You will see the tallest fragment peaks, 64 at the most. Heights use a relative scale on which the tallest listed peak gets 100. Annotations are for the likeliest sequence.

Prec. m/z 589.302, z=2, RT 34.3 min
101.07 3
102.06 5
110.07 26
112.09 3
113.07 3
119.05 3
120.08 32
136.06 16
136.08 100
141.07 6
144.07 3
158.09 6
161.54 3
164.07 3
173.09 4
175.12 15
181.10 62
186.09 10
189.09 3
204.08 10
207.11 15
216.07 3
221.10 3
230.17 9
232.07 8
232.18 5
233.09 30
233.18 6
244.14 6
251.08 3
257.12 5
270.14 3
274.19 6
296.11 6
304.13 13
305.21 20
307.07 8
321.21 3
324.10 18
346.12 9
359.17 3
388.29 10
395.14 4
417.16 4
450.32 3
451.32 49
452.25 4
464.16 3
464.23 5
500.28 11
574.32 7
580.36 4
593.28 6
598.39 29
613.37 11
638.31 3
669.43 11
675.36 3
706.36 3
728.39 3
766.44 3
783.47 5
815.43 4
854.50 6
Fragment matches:
* 136.08 = immonium Y
* 451.32 = y1
* 120.08 = immonium F
* 598.39 = y2
* 305.21 = tag ion
* 324.10 = b2
* 669.43 = y3
* 346.12 = internal C(cam)AN
* 854.50 = y5
* 296.11 = a2
* 257.12 = internal ANA
* 783.47 = y4
* 417.16 = internal C(cam)ANA
* 395.14 = b3
* 766.44 = y4-NH3
Ranked matches:
1) YC(cam)ANAFK(tmtpro), almost certain
Formula: C47[13C]7H81N11[15N]2O14S
Theoretical neutral mass: 1176.5922 Da
Explained intensity: 43%
Bonds covered: 5 of 6
Protein's organism: Homo sapiens

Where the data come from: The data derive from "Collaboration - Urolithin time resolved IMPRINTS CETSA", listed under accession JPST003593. Derived from Homo sapiens. The sample: strain: HEK293; material: cells; fraction: 8. The protease here was trypsin. The mass spectrometer used was Q Exactive, with HCD as the fragmentation method.